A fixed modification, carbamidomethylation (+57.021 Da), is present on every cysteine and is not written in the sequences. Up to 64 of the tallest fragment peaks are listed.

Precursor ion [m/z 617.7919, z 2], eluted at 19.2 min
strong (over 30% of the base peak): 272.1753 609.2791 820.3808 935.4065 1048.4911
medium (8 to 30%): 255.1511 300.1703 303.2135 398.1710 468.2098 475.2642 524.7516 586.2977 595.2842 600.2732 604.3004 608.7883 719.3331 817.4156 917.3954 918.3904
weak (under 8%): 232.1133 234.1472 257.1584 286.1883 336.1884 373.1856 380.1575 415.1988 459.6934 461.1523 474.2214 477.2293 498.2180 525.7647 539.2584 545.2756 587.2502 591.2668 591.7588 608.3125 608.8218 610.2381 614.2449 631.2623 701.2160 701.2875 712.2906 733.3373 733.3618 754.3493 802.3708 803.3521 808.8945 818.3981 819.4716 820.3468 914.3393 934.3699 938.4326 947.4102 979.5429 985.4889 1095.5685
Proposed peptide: no reliable match

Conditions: Sample species: Adineta vaga. Experimental condition: material: whole animal soluble protein extract. Proteolysis: trypsin. Analysis was carried out on timsTOF Pro.